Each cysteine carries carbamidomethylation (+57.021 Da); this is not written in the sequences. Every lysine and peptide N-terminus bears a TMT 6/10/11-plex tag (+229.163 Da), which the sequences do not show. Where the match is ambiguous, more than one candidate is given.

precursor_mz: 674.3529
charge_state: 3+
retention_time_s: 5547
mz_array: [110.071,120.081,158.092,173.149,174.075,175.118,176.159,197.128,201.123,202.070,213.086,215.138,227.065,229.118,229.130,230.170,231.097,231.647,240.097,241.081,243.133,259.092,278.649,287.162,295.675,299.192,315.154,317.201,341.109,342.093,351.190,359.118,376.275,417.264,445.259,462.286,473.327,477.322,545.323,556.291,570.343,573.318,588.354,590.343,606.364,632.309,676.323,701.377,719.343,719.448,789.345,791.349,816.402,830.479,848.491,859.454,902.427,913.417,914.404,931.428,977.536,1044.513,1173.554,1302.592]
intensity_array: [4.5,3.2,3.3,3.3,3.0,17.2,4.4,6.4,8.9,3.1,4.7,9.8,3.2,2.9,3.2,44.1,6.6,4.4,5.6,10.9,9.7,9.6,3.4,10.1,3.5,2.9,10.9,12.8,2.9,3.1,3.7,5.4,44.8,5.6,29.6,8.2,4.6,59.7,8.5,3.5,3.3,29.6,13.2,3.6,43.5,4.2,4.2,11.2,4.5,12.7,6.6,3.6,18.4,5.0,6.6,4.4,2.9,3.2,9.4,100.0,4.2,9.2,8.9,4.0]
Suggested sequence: SQQQDDIEELETK
Assignment confidence: 99%
PTMs: only the fixed ones
Formula: C79[13C]8H143N19[15N]2O33
Precursor error: +0.1 ppm
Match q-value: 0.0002
Measured neutral mass: 2020.037 Da
Peak labels:
internal-DI-CO 201.123
internal-ET-H2O 213.086
internal-IE-CO 215.138
internal-DI 229.118
tag ion 230.170
internal-ET 231.097
internal-EE-H2O 241.081
internal-IE 243.133
internal-EE 259.092
b1 317.201
internal-QDD 359.118
y1 376.275
a2 417.264
b2 445.259
y2 477.322
a3 545.323
b3-NH3 556.291
b3 573.318
y3-H2O 588.354
y3 606.364
b4 701.377
y4 719.448
b5 816.402
y5-H2O 830.479
y5 848.491
b6-H2O 913.417
b6-NH3 914.404
b6 931.428
y6 977.536
b7 1044.513
b8 1173.554
b9 1302.592

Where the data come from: In terms of species, the sample is from Homo sapiens. Sample conditions: strain: MIA PaCa-2; material: cells. The protease used was trypsin. Data were collected on Q Exactive.